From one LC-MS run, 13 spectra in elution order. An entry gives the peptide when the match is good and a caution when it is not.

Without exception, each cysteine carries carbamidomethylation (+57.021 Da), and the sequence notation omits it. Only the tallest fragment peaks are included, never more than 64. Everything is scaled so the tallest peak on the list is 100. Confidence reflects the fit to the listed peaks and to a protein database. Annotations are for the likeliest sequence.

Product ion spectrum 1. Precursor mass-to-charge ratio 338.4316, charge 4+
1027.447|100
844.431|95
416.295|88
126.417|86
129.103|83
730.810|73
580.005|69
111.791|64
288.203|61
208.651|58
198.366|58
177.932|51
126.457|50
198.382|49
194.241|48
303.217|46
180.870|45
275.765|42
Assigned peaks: 416.30 -> y3, 129.10 -> y1-H2O, 208.65 -> y3++, 303.22 -> y2
Best hit: KNLM(+15.99)ETSDIRK, probability 60%

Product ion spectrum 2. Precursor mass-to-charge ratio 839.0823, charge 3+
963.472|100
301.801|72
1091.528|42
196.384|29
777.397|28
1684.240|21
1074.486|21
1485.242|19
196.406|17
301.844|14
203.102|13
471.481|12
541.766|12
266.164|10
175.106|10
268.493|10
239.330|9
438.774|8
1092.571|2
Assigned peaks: 963.47 -> y10, 1091.53 -> y11, 777.40 -> b7, 1074.49 -> y11-NH3, 203.10 -> b2, 175.11 -> a2
Best hit: TTPDHKPTASTTSVQGEAGSTGEKK, probability 60%

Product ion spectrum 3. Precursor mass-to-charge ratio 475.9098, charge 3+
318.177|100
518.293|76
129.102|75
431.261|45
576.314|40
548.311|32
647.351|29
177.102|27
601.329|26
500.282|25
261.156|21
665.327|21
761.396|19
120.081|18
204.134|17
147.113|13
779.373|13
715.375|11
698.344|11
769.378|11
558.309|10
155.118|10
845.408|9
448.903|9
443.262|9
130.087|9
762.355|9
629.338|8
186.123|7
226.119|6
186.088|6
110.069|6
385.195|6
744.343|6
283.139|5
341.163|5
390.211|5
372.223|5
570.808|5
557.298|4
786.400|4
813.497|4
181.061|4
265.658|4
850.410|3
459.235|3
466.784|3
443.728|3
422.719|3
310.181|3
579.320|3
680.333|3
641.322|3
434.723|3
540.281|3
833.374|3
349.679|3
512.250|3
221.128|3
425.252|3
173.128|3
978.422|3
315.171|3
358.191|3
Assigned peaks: 318.18 -> y4, 518.29 -> y6, 129.10 -> y1-H2O, 431.26 -> y5, 576.31 -> b6, 647.35 -> b7, 177.10 -> a2, 601.33 -> y7-CH4SO, 500.28 -> y6-H2O, 261.16 -> y3, 665.33 -> y7, 761.40 -> b8, 120.08 -> Imm-F, 204.13 -> y2, 147.11 -> y1, 779.37 -> y8, 715.38 -> y8-CH4SO, 558.31 -> b6-H2O, 130.09 -> y1-NH3, 629.34 -> b7-H2O, 186.12 -> y2-H2O, 186.09 -> internal-AN, 390.21 -> b4, 372.22 -> internal-KGSV, 850.41 -> y9, 459.24 -> b5-H2O, 315.17 -> b7-H2O++
Best hit: GFKGSVANM(+15.99)SLGGGK, probability 99%

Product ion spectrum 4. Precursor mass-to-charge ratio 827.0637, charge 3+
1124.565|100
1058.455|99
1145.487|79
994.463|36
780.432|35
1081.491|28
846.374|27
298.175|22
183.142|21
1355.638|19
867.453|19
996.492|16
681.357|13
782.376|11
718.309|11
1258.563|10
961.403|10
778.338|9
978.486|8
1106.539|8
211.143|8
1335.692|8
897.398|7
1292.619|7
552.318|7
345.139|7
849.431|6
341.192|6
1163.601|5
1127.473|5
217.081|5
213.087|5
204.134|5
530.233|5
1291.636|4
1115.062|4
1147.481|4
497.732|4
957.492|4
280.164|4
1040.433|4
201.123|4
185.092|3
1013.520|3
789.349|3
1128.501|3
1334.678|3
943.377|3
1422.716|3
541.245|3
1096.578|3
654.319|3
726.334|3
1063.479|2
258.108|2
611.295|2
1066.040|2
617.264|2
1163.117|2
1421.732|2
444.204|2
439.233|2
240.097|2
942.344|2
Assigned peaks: 1124.57 -> b9, 1058.46 -> y10, 1145.49 -> y11, 780.43 -> b6, 1081.49 -> y11-CH4SO, 846.37 -> y8, 298.18 -> internal-PIS, 1355.64 -> y13, 867.45 -> b7, 996.49 -> b8, 681.36 -> b5, 782.38 -> y8-CH4SO, 718.31 -> y6, 1258.56 -> y12, 961.40 -> y9, 978.49 -> b8-H2O, 1106.54 -> b9-H2O, 211.14 -> internal-PI, 897.40 -> y9-CH4SO, 552.32 -> b4, 345.14 -> internal-SEQ, 341.19 -> y3, 1127.47 -> y11-H2O, 217.08 -> internal-SE, 213.09 -> internal-PD, 204.13 -> y2, 280.16 -> internal-PIS-H2O, 1040.43 -> y10-H2O, 201.12 -> internal-IS, 185.09 -> internal-SP, 789.35 -> y7, 1334.68 -> b11, 943.38 -> y9-H2O, 654.32 -> y6-CH4SO, 258.11 -> internal-EQ, 617.26 -> y5, 1421.73 -> b12, 444.20 -> internal-VSEQ, 439.23 -> b3, 240.10 -> internal-EQ-H2O
Best hit: KFYLEVSEQPISPDGATM(+15.99)EHGK, probability 99%

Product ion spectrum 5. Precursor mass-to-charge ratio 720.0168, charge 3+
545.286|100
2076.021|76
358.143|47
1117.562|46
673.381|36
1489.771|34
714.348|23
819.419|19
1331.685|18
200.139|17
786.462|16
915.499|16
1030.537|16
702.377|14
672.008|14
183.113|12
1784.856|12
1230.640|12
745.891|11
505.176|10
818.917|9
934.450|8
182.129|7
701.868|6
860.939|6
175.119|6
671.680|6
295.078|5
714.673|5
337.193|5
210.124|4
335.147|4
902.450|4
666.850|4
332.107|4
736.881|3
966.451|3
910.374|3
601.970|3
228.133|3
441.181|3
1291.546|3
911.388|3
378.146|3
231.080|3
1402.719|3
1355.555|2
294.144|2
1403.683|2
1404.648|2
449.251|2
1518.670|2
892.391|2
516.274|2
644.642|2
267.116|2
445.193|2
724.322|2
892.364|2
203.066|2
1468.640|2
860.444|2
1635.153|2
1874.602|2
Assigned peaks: 545.29 -> y4, 358.14 -> b3-NH3, 1117.56 -> y9, 673.38 -> y5, 1489.77 -> y13, 714.35 -> precursor-NH3+++, 1331.69 -> y11, 200.14 -> a2, 786.46 -> y6, 915.50 -> y7, 1030.54 -> y8, 1230.64 -> y10, 505.18 -> b4-NH3, 818.92 -> y14++, 701.87 -> y12++, 175.12 -> y1, 295.08 -> internal-M(+15.99)M(+15.99), 337.19 -> y5++, 210.12 -> b2-H2O, 335.15 -> y2, 332.11 -> internal-SDE, 736.88 -> y13-NH3++, 910.37 -> b8-H2O, 228.13 -> b2, 1402.72 -> y12, 1355.56 -> b12-NH3, 449.25 -> y7-H2O++, 445.19 -> internal-LSDE, 203.07 -> internal-SD, 1468.64 -> b13-NH3
Best hit: QVM(+15.99)M(+15.99)FSATLSDEIKPICR, probability 99%

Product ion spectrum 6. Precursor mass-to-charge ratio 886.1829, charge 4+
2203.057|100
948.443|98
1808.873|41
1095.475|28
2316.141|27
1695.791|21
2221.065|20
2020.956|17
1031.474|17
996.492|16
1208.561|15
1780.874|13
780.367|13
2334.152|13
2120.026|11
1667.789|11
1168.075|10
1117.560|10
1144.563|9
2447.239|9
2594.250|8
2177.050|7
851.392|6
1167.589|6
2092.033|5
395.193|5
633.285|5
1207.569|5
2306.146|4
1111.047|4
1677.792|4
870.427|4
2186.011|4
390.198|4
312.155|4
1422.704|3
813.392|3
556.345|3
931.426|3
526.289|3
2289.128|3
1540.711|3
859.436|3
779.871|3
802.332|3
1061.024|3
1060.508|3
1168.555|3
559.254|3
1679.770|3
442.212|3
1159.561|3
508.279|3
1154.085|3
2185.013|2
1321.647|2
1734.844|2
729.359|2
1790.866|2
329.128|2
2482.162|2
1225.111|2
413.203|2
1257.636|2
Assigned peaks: 2203.06 -> b21-H2O, 948.44 -> y9, 1808.87 -> b17, 1095.48 -> y10, 2316.14 -> b22-H2O, 1695.79 -> b16, 2221.07 -> b21, 2020.96 -> b19, 1031.47 -> y10-CH4SO, 996.49 -> b9, 1208.56 -> y11, 1780.87 -> a17, 2334.15 -> b22, 2120.03 -> b20, 1667.79 -> a16, 1144.56 -> y11-CH4SO, 2447.24 -> b23, 2594.25 -> b24, 851.39 -> y8, 1167.59 -> b22++, 2092.03 -> a20, 633.29 -> y6, 1111.05 -> b21++, 1677.79 -> b16-H2O, 390.20 -> y4, 312.16 -> internal-PDV, 1422.70 -> y13, 931.43 -> y9-NH3, 526.29 -> internal-PDVTL, 1540.71 -> b15-H2O, 859.44 -> b8, 779.87 -> b15++, 1060.51 -> b20++, 559.25 -> internal-PAFNE, 1321.65 -> y12, 1790.87 -> b17-H2O, 413.20 -> internal-PDVT
Best hit: KGDVLMTNHPSYGGTHLPDVTLIM(+15.99)PAFNEAGDK, probability 99%

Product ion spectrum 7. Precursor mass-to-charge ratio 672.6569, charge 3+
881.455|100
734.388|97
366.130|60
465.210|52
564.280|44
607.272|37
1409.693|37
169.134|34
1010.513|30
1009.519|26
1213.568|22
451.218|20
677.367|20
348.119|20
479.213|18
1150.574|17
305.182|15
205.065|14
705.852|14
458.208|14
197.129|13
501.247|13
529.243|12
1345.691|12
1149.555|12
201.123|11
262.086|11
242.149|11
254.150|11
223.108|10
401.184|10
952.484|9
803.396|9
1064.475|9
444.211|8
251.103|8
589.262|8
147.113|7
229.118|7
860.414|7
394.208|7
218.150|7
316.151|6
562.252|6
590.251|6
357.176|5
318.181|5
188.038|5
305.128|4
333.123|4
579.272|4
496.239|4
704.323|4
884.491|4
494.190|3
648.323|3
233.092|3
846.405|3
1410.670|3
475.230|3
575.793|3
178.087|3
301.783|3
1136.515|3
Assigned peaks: 881.46 -> y8, 734.39 -> y7, 366.13 -> b3, 465.21 -> y4, 564.28 -> y5, 607.27 -> b5, 1409.69 -> y14, 169.13 -> internal-PV-CO, 1009.52 -> y10, 1213.57 -> y12, 451.22 -> a4, 677.37 -> y6, 348.12 -> b3-H2O, 479.21 -> b4, 305.18 -> y3, 205.07 -> internal-GM(+15.99), 458.21 -> internal-PVGM(+15.99)G, 197.13 -> internal-PV, 529.24 -> internal-PVGM(+15.99)GA, 1345.69 -> y14-CH4SO, 201.12 -> y2-NH3, 262.09 -> internal-GM(+15.99)G, 242.15 -> internal-LQ, 254.15 -> internal-PVG, 223.11 -> a2, 401.18 -> internal-PVGM(+15.99), 952.48 -> y9, 803.40 -> b7, 1064.48 -> b10, 444.21 -> internal-SDLQ, 251.10 -> b2, 589.26 -> b5-H2O, 147.11 -> y1, 229.12 -> internal-DL, 860.41 -> b8, 218.15 -> y2, 316.15 -> internal-SDL, 590.25 -> b5-NH3, 357.18 -> internal-DLQ, 318.18 -> internal-FGL, 333.12 -> internal-GM(+15.99)GA, 704.32 -> b6, 233.09 -> b2-H2O
Best hit: YSDLQPVGM(+15.99)GAFGLVCSAK, probability 99%

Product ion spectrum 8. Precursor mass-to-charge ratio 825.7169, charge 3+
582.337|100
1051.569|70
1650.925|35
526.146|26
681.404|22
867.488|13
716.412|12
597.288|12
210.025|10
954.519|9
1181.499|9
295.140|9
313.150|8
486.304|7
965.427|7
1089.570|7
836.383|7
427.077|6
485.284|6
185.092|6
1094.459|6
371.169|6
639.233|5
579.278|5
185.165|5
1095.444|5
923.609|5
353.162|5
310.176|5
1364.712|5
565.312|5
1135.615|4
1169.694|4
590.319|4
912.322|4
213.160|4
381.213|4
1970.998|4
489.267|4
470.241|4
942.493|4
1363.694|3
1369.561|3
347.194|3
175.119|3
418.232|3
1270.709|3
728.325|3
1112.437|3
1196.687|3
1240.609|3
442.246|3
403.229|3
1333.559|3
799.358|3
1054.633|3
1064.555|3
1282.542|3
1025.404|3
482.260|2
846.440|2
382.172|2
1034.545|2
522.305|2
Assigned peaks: 1181.50 -> y11, 965.43 -> y9, 836.38 -> y8, 1094.46 -> y10, 185.17 -> a2, 590.32 -> y6, 213.16 -> b2, 489.27 -> y5, 942.49 -> b9-NH3, 1369.56 -> y13, 347.19 -> y3, 418.23 -> y4, 1282.54 -> y12, 482.26 -> b5-NH3, 846.44 -> b8
Best hit: VLQSAFEALM(+15.99)STSEEDMTAAAEK, probability 90%

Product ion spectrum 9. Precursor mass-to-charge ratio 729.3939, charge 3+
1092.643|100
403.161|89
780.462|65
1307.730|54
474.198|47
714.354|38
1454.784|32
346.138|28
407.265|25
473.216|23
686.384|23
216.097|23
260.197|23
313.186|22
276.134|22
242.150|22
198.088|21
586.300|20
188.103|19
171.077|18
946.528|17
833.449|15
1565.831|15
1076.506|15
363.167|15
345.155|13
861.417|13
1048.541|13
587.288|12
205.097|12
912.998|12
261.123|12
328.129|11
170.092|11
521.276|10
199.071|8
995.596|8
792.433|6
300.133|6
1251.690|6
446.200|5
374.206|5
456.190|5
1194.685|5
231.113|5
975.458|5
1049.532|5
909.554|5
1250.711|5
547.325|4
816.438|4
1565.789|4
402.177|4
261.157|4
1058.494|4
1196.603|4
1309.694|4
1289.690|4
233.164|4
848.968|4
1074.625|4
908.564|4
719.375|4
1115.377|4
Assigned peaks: 1092.64 -> y9, 403.16 -> b4-NH3, 780.46 -> y6, 1307.73 -> y12, 474.20 -> b5-NH3, 714.35 -> b7-H2O, 1454.78 -> y13, 346.14 -> b3-NH3, 407.27 -> y3, 473.22 -> b5-H2O, 686.38 -> internal-PSKPYI, 216.10 -> b2, 260.20 -> y2, 313.19 -> internal-ALQ, 276.13 -> internal-QF, 242.15 -> internal-LQ, 198.09 -> b2-H2O, 586.30 -> b6-H2O, 188.10 -> a2, 1565.83 -> y14-NH3, 1076.51 -> b11-H2O, 363.17 -> b3, 345.16 -> b3-H2O, 861.42 -> b8-H2O, 587.29 -> b6-NH3, 205.10 -> internal-FG, 261.12 -> internal-PY, 521.28 -> internal-PYIF, 199.07 -> b2-NH3, 995.60 -> y8, 374.21 -> internal-PYI, 975.46 -> b10-H2O, 1250.71 -> y11, 402.18 -> b4-H2O, 261.16 -> internal-IF, 233.16 -> internal-IF-CO, 1074.63 -> y9-H2O, 908.56 -> y7
Best hit: QSFGALQFGGTPSKPYIFLK, probability 99%

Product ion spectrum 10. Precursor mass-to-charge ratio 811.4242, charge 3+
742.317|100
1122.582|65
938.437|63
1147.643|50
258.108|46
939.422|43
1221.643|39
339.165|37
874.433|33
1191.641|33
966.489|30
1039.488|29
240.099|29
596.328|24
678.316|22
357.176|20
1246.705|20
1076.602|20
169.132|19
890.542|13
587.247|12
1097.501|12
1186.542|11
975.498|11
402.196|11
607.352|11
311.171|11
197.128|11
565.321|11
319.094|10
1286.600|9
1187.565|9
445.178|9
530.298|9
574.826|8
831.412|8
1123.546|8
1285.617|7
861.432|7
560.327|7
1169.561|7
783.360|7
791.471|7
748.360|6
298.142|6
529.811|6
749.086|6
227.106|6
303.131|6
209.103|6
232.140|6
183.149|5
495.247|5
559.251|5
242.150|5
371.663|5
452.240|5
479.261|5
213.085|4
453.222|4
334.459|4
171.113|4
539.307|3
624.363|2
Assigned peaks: 742.32 -> y7, 938.44 -> y9, 1147.64 -> b10, 258.11 -> b2, 339.17 -> b3-H2O, 874.43 -> y9-CH4SO, 1039.49 -> y10, 240.10 -> b2-H2O, 678.32 -> y7-CH4SO, 357.18 -> b3, 1246.71 -> b11, 1076.60 -> b9, 169.13 -> internal-PV-CO, 587.25 -> internal-PEAM(+15.99)AA, 1186.54 -> y11, 197.13 -> internal-PV, 565.32 -> b10-H2O++, 445.18 -> y4, 530.30 -> b9-NH3++, 1285.62 -> y12, 529.81 -> b9-H2O++, 209.10 -> y2-H2O, 371.66 -> y7++, 479.26 -> internal-DLLH, 171.11 -> internal-AV
Best hit: EQVIKDLLHAVFTPVPEAM(+15.99)AAH, probability 90%

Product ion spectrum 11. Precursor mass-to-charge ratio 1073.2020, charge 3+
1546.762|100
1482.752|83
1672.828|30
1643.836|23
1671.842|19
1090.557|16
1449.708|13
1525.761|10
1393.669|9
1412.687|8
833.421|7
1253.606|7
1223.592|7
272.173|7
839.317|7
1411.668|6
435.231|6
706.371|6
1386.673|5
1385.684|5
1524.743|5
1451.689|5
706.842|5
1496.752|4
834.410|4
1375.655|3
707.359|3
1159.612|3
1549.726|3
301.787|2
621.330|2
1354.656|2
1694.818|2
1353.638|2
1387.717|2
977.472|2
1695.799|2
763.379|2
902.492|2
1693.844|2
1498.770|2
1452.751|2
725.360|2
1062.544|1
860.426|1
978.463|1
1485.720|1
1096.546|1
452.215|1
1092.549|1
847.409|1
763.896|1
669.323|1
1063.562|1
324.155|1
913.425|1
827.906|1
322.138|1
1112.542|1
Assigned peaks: 1546.76 -> y14, 1671.84 -> b15, 1090.56 -> b10, 1449.71 -> y13, 1393.67 -> b13-H2O, 833.42 -> b7, 1253.61 -> b11, 1223.59 -> y11, 272.17 -> y2, 1411.67 -> b13, 435.23 -> y3, 1524.74 -> b14, 1159.61 -> y11-CH4SO, 621.33 -> b5, 1354.66 -> b12, 977.47 -> b9, 1693.84 -> y15, 725.36 -> y13++, 452.22 -> internal-PPEGA, 847.41 -> y15++, 669.32 -> b12-NH3++, 324.16 -> a3, 827.91 -> b15-NH3++, 322.14 -> internal-YTG, 1112.54 -> y20-NH3++
Best hit: TSYRLPDGSIYTGLFPPEGAEM(+15.99)LGTLYPR, probability 90%

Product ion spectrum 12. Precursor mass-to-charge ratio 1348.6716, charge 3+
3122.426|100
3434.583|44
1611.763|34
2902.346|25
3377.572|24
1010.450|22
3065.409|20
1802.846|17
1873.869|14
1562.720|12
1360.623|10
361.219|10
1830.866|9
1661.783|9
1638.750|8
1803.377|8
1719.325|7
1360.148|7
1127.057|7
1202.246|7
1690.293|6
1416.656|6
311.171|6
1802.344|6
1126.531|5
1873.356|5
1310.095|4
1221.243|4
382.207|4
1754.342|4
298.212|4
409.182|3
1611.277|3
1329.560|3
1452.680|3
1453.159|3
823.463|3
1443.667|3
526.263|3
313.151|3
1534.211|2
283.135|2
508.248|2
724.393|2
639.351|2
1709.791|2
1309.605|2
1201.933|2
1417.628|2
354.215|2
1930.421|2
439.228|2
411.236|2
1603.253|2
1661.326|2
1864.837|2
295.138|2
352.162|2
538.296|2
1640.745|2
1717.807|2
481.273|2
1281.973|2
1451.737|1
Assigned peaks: 3122.43 -> y29, 3434.58 -> y33, 1611.76 -> b32++, 2902.35 -> y27, 3377.57 -> y32, 1010.45 -> y10, 3065.41 -> y28, 1873.87 -> y37++, 361.22 -> y3, 1638.75 -> y16, 1126.53 -> y21++, 382.21 -> internal-PAGGV, 298.21 -> b3, 1611.28 -> y30++, 1329.56 -> y13, 823.46 -> b10, 283.14 -> internal-GPAG, 724.39 -> b9, 1930.42 -> y38++, 1603.25 -> b32-NH3++, 1864.84 -> y37-H2O++, 1717.81 -> y33++, 481.27 -> internal-PAGGVV, 1451.74 -> b29-NH3++
Best hit: AILSGPAGGVVGYAITSYDENTRIPVIGFDMGGTSTDVSR, probability 90%

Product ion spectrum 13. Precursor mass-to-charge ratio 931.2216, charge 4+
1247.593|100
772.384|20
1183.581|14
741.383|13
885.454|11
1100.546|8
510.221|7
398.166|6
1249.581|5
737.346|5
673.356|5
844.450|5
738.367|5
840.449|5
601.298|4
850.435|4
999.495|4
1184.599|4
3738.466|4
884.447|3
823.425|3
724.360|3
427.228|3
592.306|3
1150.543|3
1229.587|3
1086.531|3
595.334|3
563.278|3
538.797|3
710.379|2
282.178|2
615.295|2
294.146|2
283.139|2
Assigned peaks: 1247.59 -> y13, 741.38 -> b8, 510.22 -> y4, 398.17 -> internal-PGGAD, 737.35 -> y7, 840.45 -> b9, 850.44 -> y8, 823.43 -> b9-NH3, 724.36 -> b8-NH3, 427.23 -> b5, 1150.54 -> y12, 1229.59 -> y13-H2O, 1086.53 -> y12-CH4SO, 282.18 -> internal-PAL, 615.30 -> y13-H2O++, 294.15 -> y2, 283.14 -> internal-PGGA
Best hit: AAQGVTNVVTEGIDYPALLSTNFLPGGADLGGISEM(+15.99)K, probability 90%

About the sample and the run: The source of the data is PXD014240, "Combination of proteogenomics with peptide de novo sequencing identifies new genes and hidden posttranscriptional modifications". Organism: Sordaria macrospora. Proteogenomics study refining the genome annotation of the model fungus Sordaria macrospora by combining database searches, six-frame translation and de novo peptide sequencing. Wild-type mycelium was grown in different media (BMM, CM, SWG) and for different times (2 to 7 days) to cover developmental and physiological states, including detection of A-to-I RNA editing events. Sample details: strain: R19027 (wild type); genotype: wild type; genome: PRJNA391581; material: mycelium; time: 7 days; medium: BMM liquid medium; method: trypsin digestion, pH 8. Protease for the digest: trypsin.